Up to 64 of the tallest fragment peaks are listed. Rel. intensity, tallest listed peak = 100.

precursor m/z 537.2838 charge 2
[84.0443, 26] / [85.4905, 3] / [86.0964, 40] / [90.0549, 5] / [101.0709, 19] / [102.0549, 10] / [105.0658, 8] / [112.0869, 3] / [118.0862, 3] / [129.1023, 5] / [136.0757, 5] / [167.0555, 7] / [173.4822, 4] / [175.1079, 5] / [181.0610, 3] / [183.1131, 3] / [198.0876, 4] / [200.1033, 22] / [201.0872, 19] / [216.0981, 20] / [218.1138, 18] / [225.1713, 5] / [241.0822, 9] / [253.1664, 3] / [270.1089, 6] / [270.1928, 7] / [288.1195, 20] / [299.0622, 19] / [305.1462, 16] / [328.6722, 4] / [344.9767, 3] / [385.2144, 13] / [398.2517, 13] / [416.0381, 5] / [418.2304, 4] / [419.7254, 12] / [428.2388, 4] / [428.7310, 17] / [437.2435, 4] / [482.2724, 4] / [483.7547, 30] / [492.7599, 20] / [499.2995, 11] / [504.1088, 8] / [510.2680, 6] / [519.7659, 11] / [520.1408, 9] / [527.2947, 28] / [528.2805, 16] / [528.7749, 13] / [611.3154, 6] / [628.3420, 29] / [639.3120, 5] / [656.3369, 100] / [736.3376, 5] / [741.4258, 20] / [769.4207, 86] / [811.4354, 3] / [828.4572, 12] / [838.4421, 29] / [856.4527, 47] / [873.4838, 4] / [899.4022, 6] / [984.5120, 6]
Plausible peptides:
  RLQEELSQA (confidence 99%)
Calculated monoisotopic mass: 1072.5513 Da
Precursor mass error: +1.6 ppm
Matched intensity: 83%
Bond coverage: 7 of 8
Protein: Dynactin subunit 1 (DCTN1, Q14203)
Location: 411-419
Protein's organism: Homo sapiens
Neutral mass: 1072.553 Da
Order not fixed by the main ion series: R1-L2
Interpreted peaks:
y1+ +A: 90.0549
y2+ +Q: 218.1138
y3+ +S: 305.1462
y4+ +L: 418.2304
b2+ +RL: 270.1928
b3+ +Q: 398.2517
b4+ +E: 527.2947
b5+ +E: 656.3369
b5++: 328.6722
b6+ +L: 769.4207
b6++: 385.2144
b7+ +S: 856.4527
b7++: 428.7310
b8+ +Q: 984.5120
b8++: 492.7599
y2-H2O+: 200.1033
y2-NH3+: 201.0872
y3-NH3+: 288.1195
b2-NH3+: 253.1664
b4-NH3+: 510.2680
b5-NH3+: 639.3120
b7-H2O+: 838.4421
b7-H2O++: 419.7254
b8-H2O++: 483.7547
a4+: 499.2995
a5+: 628.3420
a6+: 741.4258
a7+: 828.4572
p-H2O++: 528.2805
p-NH3++: 528.7749
int. SQ-H2O: 198.0876
int. SQ: 216.0981
imm(E-H2O): 84.0443
imm(L/I): 86.0964
imm(Q): 101.0709
imm(E): 102.0549
imm(R-NH3): 112.0869

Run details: Species: Homo sapiens. The workflow contained no protease digestion step. Measured on Orbitrap Fusion (HCD).